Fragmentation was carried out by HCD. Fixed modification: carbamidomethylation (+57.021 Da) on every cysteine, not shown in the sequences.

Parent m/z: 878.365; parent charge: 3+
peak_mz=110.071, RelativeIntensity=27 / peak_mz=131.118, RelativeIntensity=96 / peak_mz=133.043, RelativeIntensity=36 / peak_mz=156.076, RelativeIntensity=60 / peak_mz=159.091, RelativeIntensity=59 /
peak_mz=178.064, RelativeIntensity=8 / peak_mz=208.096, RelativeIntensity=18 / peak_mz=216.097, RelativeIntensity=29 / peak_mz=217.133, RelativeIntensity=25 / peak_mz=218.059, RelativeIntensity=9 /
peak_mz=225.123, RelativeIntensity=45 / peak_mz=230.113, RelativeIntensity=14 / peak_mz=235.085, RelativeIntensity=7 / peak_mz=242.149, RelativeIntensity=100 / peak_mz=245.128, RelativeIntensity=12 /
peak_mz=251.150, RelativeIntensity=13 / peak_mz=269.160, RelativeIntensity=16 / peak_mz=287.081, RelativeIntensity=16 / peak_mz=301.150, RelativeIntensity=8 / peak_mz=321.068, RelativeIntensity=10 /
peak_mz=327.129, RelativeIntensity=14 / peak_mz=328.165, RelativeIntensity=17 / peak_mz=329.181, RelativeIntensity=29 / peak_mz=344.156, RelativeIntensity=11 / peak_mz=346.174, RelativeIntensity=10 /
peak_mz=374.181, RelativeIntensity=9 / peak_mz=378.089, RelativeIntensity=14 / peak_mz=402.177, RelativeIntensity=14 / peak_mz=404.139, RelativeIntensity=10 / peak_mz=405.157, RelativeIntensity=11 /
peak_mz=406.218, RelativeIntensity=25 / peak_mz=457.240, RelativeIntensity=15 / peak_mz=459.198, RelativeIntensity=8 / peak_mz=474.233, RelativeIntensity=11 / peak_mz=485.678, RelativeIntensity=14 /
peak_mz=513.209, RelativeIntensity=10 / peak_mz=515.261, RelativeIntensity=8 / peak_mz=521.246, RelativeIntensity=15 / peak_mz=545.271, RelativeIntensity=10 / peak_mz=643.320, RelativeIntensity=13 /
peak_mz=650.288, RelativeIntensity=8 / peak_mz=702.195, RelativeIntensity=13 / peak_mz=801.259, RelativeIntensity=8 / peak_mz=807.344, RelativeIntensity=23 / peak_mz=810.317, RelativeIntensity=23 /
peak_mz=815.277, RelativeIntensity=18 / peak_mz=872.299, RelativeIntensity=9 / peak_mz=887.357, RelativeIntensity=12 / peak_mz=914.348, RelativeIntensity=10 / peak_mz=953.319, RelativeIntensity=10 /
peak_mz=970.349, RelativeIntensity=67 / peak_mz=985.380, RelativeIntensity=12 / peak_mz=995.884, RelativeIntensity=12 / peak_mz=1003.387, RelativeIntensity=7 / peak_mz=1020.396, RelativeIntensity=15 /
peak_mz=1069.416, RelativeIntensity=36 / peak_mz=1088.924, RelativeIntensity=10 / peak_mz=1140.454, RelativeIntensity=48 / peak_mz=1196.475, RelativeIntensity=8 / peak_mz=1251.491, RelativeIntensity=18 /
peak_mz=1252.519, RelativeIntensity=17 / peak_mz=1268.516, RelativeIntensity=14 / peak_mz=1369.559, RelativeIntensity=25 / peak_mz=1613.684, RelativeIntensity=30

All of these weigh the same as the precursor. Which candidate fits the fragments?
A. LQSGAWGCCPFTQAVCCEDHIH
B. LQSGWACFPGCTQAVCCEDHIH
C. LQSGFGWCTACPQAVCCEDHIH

LQSGAWGCCPFTQAVCCEDHIH (A).

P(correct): 99%
Peak labels: imm. H = 110.071 | imm. C(cam) = 133.043 | y1 = 156.076 | imm. W = 159.091 | internal QS = 216.097 | internal PF-CO = 217.133 | internal GC = 218.059 | b2-NH3 = 225.123 | internal TQ = 230.113 | b2 = 242.149 | internal PF = 245.128 | y2-H2O = 251.150 | y2 = 269.160 | internal TQA = 301.150 | internal CC = 321.068 | internal PFT-H2O = 328.165 | b3 = 329.181 | internal QSGA = 344.156 | internal PFT = 346.174 | internal GCC = 378.089 | internal SGAW = 402.177 | internal WGC = 404.139 | internal CPF = 405.157 | y3 = 406.218 | b5 = 457.240 | internal QAVC = 459.198 | internal PFTQ = 474.233 | y7(2+) = 485.678 | y4 = 521.246 | internal PFTQA = 545.271 | b6 = 643.320 | y5 = 650.288 | y13(2+) = 807.344 | y6 = 810.317 | y14(2+) = 887.357 | y7 = 970.349 | y16(2+) = 995.884 | b9 = 1020.396 | y8 = 1069.416 | y17(2+) = 1088.924 | y9 = 1140.454 | y20(2+) = 1196.475 | y10-NH3 = 1251.491 | y10 = 1268.516 | y11 = 1369.559 | y13 = 1613.684